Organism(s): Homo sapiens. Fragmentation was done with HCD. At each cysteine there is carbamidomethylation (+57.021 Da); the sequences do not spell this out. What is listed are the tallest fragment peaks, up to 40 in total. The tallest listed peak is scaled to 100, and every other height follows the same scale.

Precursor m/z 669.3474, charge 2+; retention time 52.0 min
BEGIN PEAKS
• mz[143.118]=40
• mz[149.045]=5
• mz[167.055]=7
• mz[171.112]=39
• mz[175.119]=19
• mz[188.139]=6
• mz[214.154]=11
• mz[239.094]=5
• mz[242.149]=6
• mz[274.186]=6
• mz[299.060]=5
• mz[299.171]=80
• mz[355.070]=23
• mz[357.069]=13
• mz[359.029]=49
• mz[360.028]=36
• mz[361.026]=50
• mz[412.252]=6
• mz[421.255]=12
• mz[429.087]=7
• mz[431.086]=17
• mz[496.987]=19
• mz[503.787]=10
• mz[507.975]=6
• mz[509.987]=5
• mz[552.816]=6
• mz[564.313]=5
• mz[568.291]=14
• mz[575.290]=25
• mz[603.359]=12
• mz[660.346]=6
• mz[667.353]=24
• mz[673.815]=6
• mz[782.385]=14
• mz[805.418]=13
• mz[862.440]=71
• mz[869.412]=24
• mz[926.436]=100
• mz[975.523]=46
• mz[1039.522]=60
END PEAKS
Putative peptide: GLQLGSDVM(+15.99)FVR (near certain, 99%)
Precursor error: -0.5 ppm | Intensity explained: 69% | Bonds covered: 10 of 11 | From protein: pre-mRNA splicing regulator USH1G (USH1G, Q495M9) | Protein positions: 246-257 | Species: Homo sapiens | Neutral mass: 1336.680 Da | Order not shown by the fragments: G1-L2
Fragment matches:
143.118  a2
171.112  b2
175.119  y1
214.154  int(LQ-CO)
242.149  int(LQ)
274.186  y2
299.171  b3
412.252  b4
421.255  y3
568.291  y4
575.290  y10-H2O(2+)
603.359  y5-CH4SO
660.346  precursor-H2O(2+)
667.353  y5
782.385  y6
805.418  y7-CH4SO
862.440  y8-CH4SO
869.412  y7
926.436  y8
975.523  y9-CH4SO
1039.522  y9